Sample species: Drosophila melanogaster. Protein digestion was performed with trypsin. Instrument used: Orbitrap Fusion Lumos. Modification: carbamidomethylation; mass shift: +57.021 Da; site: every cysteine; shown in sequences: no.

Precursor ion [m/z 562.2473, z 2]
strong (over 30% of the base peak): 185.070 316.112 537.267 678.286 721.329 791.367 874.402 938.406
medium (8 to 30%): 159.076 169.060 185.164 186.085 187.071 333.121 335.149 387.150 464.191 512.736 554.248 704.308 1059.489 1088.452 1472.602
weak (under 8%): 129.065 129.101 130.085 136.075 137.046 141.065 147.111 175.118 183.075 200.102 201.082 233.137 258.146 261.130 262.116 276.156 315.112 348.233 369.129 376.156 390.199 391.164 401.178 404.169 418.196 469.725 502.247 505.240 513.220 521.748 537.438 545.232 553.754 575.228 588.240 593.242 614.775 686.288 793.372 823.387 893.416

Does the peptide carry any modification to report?
Yes, specifically oxidation on M3.

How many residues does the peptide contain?
The peptide is 9 residues long.

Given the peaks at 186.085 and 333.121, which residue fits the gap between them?
A residue mass of 147.035, that of methionine (M) with oxidation, matches the observed gap of 147.036.

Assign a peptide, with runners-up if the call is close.
GQM(ox)LDVECR
Chance of being right: 99%

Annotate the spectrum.
169.060 -> b_2-17; 175.118 -> y_1; 186.085 -> b_2; 315.112 -> b_3-18; 333.121 -> b_3; 335.149 -> y_2; 376.156 -> internal M(ox)LD; 464.191 -> y_3; 678.286 -> y_5; 791.367 -> y_6; 874.402 -> y_7-64; 938.406 -> y_7

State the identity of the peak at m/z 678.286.
At m/z 678.286 the ion is y_5, which denotes the last 5 residues (DVECR), charge 1+.

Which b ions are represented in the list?
b2 and b3.

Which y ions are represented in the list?
y1, y2, y3, y5, y6 and y7.

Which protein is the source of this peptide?
Sodium/potassium-transporting ATPase subunit beta-1 (nrv1, Q24046), residues 275 to 283.